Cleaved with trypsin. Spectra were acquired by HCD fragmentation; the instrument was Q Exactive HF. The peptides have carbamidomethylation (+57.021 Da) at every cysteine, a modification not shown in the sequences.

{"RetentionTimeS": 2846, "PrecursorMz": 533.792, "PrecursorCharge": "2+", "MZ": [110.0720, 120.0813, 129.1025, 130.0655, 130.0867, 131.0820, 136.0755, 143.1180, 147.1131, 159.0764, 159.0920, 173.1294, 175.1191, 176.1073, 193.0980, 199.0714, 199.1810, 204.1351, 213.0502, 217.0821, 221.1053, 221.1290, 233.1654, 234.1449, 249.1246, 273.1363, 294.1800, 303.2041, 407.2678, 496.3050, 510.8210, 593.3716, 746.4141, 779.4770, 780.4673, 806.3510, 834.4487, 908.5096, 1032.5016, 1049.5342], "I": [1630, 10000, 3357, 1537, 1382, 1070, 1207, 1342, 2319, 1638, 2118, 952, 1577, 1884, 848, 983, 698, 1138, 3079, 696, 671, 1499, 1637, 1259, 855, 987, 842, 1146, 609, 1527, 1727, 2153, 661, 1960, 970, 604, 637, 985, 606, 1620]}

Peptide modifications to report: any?
No, there is none to report.

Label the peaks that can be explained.
147.11 -> y1 +K, 294.18 -> y2 +F, 407.27 -> y3 +L, 593.37 -> y5 +SV, 779.48 -> y7 +SV, 908.51 -> y8 +E, 159.08 -> b2 +AS, 129.10 -> y1-18, 130.09 -> y1-17, 131.08 -> a2, 120.08 -> imm F

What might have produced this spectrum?
1. ASESVSVLFK, 0.99

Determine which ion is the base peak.
The ion imm F gives the peak at m/z 120.0813; it corresponds to the immonium ion of phenylalanine.

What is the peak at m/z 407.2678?
What appears at m/z 407.2678 is y3, namely the last 3 residues (LFK), charge 1+.

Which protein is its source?
CMP-sialic acid transporter (slc35a1, B3DIQ6), residues 2 to 11.